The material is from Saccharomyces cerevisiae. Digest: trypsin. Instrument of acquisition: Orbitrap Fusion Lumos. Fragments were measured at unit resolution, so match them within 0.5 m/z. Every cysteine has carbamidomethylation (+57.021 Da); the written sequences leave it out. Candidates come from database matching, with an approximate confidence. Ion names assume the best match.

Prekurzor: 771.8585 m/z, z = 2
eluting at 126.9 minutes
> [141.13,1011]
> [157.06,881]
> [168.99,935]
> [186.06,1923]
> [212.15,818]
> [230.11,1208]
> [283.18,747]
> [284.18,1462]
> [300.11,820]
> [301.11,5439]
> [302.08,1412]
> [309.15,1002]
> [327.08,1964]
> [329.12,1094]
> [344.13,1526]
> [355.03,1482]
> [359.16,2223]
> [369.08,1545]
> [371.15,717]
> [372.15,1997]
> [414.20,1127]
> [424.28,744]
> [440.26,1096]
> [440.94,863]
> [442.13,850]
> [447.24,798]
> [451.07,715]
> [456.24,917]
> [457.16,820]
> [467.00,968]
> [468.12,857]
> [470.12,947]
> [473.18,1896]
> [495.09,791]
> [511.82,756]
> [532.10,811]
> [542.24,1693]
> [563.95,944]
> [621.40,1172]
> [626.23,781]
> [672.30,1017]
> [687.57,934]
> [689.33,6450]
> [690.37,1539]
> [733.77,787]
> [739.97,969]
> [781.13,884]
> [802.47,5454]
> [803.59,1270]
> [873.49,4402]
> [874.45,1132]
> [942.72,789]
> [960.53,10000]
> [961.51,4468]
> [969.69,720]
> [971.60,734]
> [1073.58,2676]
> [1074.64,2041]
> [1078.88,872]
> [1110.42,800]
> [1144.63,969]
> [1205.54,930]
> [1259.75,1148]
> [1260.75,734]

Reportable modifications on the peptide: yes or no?
Yes. Mods: phosphorylation on S10.

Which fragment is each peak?
359.16  y3 +PSR
473.18  y4 +N
971.60  y8
186.06  b2 +AN
301.11  b3 +D
372.15  b4 +A
157.06  y1-H2O
456.24  y4-NH3
542.24  y5-H3PO4
689.33  y6-H3PO4
802.47  y7-H3PO4
873.49  y8-H3PO4
960.53  y9-H3PO4
1073.58  y10-H3PO4
1144.63  y11-H3PO4
1259.75  y12-H3PO4
687.57  y13-H3PO4(2+)
168.99  b2-NH3
283.18  b3-H2O
284.18  b3-NH3
355.03  b4-NH3
626.23  b7-NH3
344.13  a4
690.37  y6-H3PO4 M+1
803.59  y7-H3PO4 M+1
874.45  y8-H3PO4 M+1
961.51  y9-H3PO4 M+1
1074.64  y10-H3PO4 M+1
1260.75  y12-H3PO4 M+1

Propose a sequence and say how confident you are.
{"ANDALSAIFS[+79.9663]NPSR": 0.99}

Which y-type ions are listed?
y3, y4 and y8.

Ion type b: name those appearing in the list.
b2, b3 and b4.

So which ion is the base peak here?
That peak, m/z 960.53, is y9-H3PO4: the last 9 residues (SAIFSNPSR), charge 1+ after loss of phosphoric acid.

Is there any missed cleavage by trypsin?
No missed cleavages.